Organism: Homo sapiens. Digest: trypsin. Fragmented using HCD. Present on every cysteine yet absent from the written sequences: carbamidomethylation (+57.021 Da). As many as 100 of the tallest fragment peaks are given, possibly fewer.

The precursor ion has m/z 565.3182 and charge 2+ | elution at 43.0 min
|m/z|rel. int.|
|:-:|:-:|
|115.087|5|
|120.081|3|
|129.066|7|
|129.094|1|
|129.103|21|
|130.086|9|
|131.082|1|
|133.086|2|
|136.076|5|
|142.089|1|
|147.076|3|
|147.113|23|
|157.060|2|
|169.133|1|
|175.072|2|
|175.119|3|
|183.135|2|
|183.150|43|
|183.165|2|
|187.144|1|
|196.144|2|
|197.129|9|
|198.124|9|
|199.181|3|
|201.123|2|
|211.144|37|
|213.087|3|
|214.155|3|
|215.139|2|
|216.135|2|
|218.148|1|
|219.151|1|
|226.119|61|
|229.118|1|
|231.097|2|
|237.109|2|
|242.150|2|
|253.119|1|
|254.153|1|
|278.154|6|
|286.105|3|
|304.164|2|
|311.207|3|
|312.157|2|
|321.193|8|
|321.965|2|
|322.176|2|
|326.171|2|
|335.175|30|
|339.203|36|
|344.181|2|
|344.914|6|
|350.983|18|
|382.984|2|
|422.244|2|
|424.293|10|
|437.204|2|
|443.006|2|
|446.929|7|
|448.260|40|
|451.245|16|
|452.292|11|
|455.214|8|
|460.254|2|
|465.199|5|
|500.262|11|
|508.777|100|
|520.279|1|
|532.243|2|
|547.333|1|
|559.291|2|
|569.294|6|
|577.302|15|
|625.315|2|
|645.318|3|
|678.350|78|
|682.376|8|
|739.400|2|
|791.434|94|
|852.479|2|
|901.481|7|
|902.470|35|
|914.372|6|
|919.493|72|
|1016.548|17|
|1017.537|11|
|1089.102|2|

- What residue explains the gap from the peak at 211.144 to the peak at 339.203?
  Gap of 128.059 observed, consistent with residue mass 128.059 for glutamine (Q).

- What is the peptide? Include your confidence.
  LPQITEIGMK
How sure: secure

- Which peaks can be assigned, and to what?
  129.103 -> y1-H2O; 130.086 -> y1-NH3; 147.113 -> y1; 183.150 -> a2; 187.144 -> internal IT-CO; 197.129 -> internal IT-H2O; 198.124 -> internal PQ-CO; 211.144 -> b2; 213.087 -> internal TE-H2O; 214.155 -> internal QI-CO; 215.139 -> internal IT; 226.119 -> internal PQ; 231.097 -> internal TE; 242.150 -> internal QI; 278.154 -> y2; 311.207 -> a3; 321.193 -> b3-H2O; 322.176 -> b3-NH3; 326.171 -> internal ITE-H2O; 335.175 -> y3; 339.203 -> b3; 344.181 -> internal ITE; 424.293 -> a4; 448.260 -> y4; 451.245 -> y8-H2O²⁺; 452.292 -> b4; 460.254 -> y8²⁺; 500.262 -> y9-NH3²⁺; 508.777 -> y9²⁺; 559.291 -> y5-H2O; 569.294 -> internal PQITE; 577.302 -> y5; 678.350 -> y6; 682.376 -> b6; 791.434 -> y7; 852.479 -> b8; 901.481 -> y8-H2O; 902.470 -> y8-NH3; 919.493 -> y8; 1016.548 -> y9

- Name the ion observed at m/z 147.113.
  The ion y1 gives the peak at m/z 147.113; it corresponds to the last residue (K), charge 1+.

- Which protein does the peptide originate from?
  Leucine-rich repeat-containing protein 31 (LRRC31, Q6UY01), residues 512 to 521.

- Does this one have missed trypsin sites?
  No, none.

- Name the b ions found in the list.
  b2, b3, b4, b6 and b8.